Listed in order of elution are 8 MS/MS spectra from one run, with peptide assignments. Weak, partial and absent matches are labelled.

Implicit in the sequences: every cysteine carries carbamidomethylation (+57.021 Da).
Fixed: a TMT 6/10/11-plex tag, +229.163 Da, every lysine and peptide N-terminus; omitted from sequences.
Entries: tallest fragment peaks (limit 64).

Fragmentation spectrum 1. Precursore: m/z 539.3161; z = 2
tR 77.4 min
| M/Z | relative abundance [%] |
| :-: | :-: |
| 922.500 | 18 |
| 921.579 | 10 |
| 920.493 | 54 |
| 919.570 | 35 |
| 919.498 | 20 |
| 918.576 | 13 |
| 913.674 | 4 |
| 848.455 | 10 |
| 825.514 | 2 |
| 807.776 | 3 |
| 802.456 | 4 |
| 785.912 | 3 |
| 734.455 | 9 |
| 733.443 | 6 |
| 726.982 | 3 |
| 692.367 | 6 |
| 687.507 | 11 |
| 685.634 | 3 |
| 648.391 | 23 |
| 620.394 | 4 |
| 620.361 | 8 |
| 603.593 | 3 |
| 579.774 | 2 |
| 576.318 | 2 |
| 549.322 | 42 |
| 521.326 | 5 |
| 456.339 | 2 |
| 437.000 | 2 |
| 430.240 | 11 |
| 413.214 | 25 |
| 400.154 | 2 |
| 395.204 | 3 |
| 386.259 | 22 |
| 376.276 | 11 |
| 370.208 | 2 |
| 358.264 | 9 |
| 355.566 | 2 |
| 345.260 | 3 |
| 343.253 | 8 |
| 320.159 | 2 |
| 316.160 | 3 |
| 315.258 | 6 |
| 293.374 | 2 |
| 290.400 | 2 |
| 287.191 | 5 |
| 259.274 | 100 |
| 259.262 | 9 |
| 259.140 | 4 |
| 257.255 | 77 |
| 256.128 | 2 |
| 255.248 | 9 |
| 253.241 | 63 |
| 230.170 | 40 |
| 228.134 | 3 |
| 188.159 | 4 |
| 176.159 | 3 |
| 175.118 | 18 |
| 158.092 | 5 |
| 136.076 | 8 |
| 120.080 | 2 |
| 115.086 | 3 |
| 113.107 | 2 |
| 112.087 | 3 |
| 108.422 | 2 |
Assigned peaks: 112.087 imm. R-NH3, 136.076 imm. Y, 158.092 y1-NH3+, 175.118 y1+, 230.170 cleaved tag, 256.128 internal-PGT, 259.140 y2-NH3+, 287.191 b1+, 316.160 y3-NH3+, 358.264 a2+, 386.259 b2+, 413.214 y4-NH3+, 430.240 y4+, 521.326 a3+, 549.322 b3+, 620.394 a4+, 648.391 b4+, 692.367 y6+
Best match: GVYVPGTR (probable)
Modifications: only the fixed ones; Precursor mass error: -0.5 ppm; Measured neutral mass: 1076.618 Da

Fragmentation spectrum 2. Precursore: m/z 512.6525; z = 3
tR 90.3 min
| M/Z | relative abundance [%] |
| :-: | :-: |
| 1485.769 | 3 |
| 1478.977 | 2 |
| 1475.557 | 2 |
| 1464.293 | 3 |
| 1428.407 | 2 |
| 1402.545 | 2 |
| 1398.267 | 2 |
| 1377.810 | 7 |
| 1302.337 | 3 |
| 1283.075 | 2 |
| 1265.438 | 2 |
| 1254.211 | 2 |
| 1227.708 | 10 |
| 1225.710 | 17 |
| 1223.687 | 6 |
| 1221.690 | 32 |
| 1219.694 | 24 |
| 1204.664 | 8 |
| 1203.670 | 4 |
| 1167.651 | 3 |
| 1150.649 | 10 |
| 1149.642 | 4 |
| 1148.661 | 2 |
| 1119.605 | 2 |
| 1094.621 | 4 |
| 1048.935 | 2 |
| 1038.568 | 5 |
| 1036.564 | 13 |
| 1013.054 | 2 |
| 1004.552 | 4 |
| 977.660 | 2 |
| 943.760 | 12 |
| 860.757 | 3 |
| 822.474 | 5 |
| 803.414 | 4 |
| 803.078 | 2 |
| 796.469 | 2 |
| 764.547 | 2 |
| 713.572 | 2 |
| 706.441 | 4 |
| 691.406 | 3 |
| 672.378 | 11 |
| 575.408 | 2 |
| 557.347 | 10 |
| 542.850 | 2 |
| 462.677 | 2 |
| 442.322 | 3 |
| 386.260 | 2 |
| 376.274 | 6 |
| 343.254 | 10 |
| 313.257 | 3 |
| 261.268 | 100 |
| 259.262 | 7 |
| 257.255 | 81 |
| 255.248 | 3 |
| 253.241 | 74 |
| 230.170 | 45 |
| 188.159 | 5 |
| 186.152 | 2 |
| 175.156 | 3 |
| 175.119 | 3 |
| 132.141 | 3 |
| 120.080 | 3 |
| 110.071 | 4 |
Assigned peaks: 230.170 cleaved tag, 343.254 b1+, 376.274 y1+, 442.322 b2+, 557.347 b3+, 672.378 b4+, 803.414 b5+, 1094.621 y5+
Best match: IVDDMKK (probable)
Modifications: only the fixed ones; Precursor mass error: -0.3 ppm; Measured neutral mass: 1534.936 Da

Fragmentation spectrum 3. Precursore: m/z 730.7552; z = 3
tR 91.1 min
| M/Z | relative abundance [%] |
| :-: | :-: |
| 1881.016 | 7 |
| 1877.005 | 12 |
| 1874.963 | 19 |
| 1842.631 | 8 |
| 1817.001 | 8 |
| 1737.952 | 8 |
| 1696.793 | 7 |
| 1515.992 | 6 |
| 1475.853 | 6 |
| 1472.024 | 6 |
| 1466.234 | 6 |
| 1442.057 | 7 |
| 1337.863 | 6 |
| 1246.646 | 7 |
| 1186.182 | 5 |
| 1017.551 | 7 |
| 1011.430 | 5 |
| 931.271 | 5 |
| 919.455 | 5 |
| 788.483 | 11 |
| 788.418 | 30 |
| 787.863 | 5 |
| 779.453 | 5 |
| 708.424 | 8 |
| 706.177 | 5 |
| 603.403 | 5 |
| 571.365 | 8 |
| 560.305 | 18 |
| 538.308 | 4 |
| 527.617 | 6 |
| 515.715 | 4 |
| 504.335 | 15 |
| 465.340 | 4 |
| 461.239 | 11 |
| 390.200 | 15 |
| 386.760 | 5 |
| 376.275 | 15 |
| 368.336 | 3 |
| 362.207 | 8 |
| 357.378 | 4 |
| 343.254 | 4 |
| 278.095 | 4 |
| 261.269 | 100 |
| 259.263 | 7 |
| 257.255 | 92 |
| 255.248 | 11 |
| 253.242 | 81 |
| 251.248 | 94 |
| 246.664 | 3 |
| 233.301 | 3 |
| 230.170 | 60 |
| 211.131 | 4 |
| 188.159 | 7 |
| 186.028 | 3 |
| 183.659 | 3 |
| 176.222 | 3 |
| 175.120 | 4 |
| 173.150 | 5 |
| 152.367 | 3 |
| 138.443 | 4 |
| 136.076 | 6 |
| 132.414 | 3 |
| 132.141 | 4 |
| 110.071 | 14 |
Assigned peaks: 230.170 cleaved tag, 362.207 a1+, 376.275 y1+, 390.200 b1+, 461.239 b2+, 504.335 y2+, 560.305 b3+, 603.403 y3+, 788.418 b5+, 788.483 y5+
Best match: CAVLDEQKANVQK (probable)
Modifications: only the fixed ones; Precursor mass error: -0.4 ppm; Measured neutral mass: 2189.244 Da

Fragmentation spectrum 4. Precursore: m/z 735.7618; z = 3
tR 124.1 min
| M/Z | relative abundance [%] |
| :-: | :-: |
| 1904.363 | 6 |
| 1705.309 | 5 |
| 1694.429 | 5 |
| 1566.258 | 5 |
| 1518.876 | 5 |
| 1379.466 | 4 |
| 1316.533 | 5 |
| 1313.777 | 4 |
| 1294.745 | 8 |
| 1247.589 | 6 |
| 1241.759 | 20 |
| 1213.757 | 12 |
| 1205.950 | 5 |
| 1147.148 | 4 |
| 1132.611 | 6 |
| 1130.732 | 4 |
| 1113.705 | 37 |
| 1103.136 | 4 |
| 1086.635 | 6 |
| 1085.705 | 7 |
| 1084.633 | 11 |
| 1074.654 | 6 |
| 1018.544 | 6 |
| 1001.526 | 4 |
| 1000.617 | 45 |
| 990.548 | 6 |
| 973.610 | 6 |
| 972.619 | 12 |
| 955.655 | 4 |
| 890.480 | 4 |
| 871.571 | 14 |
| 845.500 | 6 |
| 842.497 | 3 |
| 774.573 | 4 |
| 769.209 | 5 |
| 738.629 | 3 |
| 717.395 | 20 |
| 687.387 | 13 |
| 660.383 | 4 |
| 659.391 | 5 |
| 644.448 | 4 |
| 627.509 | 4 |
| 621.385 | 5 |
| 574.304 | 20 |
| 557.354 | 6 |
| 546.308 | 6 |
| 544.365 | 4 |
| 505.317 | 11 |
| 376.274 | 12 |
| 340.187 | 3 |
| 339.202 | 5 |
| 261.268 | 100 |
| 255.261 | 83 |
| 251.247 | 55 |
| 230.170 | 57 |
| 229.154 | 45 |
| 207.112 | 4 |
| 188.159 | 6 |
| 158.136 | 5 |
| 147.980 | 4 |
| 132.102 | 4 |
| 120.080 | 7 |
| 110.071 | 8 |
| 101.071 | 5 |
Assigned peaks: 101.071 imm. Q, 120.080 imm. F, 230.170 cleaved tag, 376.274 y1+, 505.317 y2+, 546.308 a3+, 574.304 b3+, 659.391 y7-NH3++, 687.387 b4+, 717.395 y4+, 990.548 a7+, 1018.544 b7+, 1074.654 y5+, 1103.136 prec++, 1518.876 y9+
Best match: SQELPSFIKPDEK (likely)
Measured neutral mass: 2204.264 Da

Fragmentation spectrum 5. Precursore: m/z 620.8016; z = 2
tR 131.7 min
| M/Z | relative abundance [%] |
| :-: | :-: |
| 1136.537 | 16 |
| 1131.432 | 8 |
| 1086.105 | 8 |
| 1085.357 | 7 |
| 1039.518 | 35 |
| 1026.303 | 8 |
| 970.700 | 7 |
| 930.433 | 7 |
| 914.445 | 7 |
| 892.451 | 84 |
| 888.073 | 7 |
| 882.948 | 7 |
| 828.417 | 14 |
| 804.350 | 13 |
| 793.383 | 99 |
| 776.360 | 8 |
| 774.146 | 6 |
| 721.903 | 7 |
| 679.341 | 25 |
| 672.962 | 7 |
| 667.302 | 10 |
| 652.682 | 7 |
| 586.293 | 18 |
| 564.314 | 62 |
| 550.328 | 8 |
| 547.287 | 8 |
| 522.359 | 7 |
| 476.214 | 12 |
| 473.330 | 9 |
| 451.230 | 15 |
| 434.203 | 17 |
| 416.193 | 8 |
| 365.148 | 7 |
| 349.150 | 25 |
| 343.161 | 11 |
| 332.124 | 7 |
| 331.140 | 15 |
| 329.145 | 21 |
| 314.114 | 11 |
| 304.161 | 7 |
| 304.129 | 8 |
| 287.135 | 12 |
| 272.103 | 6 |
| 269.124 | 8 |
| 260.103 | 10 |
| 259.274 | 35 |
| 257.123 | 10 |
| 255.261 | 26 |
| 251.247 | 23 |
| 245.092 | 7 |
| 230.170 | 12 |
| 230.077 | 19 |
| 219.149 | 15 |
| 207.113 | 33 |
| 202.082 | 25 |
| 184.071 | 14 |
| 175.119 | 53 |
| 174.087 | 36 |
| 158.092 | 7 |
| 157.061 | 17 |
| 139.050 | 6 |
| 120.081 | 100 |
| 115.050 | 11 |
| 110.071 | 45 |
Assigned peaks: -
Best match: unknown
Measured neutral mass: 1239.589 Da

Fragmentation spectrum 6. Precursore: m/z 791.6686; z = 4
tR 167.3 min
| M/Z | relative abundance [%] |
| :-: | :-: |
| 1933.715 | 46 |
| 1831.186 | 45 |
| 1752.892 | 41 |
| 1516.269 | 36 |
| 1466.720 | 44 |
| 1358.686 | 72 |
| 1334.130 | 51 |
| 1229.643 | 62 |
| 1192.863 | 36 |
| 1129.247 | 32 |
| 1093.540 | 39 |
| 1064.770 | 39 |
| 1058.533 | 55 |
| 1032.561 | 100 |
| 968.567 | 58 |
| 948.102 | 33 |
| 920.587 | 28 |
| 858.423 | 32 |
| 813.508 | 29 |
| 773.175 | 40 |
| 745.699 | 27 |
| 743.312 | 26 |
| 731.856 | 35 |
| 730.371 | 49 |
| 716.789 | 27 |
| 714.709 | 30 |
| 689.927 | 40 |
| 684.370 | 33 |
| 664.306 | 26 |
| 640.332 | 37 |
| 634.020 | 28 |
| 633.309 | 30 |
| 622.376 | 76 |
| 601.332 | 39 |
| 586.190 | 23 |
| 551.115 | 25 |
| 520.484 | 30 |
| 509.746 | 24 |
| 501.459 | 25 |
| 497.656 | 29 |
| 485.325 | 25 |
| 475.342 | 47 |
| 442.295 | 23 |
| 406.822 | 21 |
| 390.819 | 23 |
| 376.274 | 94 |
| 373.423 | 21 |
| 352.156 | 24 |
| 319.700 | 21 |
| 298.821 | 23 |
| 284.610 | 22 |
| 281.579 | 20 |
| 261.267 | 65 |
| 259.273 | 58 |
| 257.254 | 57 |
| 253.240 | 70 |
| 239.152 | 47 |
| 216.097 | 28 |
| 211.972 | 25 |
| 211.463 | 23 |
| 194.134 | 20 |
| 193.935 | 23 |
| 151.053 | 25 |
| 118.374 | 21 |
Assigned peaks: 376.274 y1+, 475.342 y2+, 601.332 b3+, 622.376 y3+, 730.371 b4+, 858.423 b5+, 968.567 y7-CH4SO+, 1032.561 y7+, 1058.533 b7+
Best match: AYHEQLSVAEITNAVFEPANQM[Oxidation]VK (probable)
Modifications: oxidation on M22; Precursor mass error: +0.9 ppm; Measured neutral mass: 3162.645 Da

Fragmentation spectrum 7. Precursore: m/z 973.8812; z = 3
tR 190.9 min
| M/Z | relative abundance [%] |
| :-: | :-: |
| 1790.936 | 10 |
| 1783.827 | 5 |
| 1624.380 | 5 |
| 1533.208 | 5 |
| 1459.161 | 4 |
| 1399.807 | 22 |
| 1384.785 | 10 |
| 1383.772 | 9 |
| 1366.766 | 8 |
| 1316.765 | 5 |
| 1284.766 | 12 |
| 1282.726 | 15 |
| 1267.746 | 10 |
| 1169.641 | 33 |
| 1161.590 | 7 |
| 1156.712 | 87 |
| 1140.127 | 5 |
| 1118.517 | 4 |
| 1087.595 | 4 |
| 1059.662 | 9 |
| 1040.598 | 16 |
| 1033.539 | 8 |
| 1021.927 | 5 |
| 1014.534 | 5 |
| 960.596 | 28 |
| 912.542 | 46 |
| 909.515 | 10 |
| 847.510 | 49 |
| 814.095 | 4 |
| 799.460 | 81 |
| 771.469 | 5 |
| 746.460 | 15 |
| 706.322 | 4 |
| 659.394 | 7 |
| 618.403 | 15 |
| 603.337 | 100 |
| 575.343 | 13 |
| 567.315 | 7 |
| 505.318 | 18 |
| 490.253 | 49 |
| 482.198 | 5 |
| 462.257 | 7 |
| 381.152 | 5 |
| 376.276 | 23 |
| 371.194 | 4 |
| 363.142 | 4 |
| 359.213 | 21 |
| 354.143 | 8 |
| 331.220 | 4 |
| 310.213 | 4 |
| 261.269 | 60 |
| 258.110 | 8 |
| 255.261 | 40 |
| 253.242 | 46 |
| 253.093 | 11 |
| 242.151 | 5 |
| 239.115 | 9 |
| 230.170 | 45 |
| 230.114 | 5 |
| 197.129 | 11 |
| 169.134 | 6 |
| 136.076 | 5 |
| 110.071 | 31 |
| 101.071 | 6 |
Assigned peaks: 101.071 imm. Q, 110.071 imm. H, 169.134 internal-PV-CO, 197.129 internal-PV, 230.114 internal-TQ, 230.170 cleaved tag, 239.115 internal-TH, 242.151 internal-IQ, 253.093 internal-HD, 258.110 internal-QE, 310.213 internal-IPV, 331.220 a1+, 354.143 internal-THD, 359.213 b1+, 371.194 internal-IQE, 376.276 y1+, 381.152 internal-HDQ, 462.257 a2+, 482.198 internal-THDQ, 490.253 b2+, 505.318 y2+, 567.315 internal-PVIQE, 575.343 a3+, 603.337 b3+, 618.403 y3+, 746.460 y4+, 771.469 a5+, 799.460 b5+, 847.510 y5+, 912.542 b6+, 960.596 y6+, 1040.598 b7+, 1059.662 y7+, 1087.595 b17++, 1156.712 y8+, 1169.641 b8+, 1267.746 y9-NH3+, 1282.726 b9+, 1284.766 y9+, 1383.772 b10+, 1384.785 b10+ iso1, 1399.807 y10+
Best match: EMIPVIQEITHDQPVITQIEK (confident)
Modifications: only the fixed ones; Precursor mass error: +0.9 ppm; Measured neutral mass: 2918.622 Da

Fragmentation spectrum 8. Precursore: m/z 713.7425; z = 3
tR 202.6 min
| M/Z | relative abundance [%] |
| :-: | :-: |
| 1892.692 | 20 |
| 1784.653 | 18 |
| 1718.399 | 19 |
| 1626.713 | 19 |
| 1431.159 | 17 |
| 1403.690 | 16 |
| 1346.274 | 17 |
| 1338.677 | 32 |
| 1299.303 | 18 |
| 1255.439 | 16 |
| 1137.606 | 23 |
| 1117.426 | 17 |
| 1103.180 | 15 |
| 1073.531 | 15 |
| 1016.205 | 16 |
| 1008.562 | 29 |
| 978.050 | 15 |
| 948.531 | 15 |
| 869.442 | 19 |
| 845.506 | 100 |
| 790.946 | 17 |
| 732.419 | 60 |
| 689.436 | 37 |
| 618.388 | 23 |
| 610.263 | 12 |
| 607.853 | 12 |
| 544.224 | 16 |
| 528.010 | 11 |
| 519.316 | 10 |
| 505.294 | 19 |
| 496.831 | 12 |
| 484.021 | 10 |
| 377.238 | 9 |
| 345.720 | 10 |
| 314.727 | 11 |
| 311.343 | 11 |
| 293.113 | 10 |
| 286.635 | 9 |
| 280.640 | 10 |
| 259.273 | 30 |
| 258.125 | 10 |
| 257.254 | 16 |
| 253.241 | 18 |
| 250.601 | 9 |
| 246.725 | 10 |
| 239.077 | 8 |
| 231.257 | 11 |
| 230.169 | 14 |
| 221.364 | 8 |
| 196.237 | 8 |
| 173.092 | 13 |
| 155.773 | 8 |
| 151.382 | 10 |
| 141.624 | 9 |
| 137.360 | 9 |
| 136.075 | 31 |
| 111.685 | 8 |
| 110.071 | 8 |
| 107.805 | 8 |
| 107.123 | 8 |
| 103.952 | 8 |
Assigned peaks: 136.075 imm. Y, 230.169 cleaved tag, 377.238 b1+, 505.294 b2+, 689.436 y4+, 732.419 b4+, 845.506 b5+, 1008.562 b6+, 1137.606 b7+
Best match: FQINIYEAEIAELK (confident)
Modifications: only the fixed ones; Precursor mass error: +1.3 ppm; Measured neutral mass: 2138.206 Da

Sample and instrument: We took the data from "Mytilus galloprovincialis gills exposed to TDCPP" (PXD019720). Derived from Mytilus galloprovincialis. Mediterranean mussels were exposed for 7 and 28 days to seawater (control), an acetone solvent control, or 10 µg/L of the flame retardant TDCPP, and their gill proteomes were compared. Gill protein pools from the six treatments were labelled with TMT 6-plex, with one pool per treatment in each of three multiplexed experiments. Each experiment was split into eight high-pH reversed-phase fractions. Conditions of this sample: run type: fraction series; material: gills; mixed conditions: control, solvent control (acetone) and TDCPP 10 µg/L at 7 and 28 days; extract: high pH reversed-phase peptide fraction; fraction: fraction 5. The protein sample was treated with trypsin for digestion. The mass spectrometer used for acquisition was LTQ Orbitrap Elite.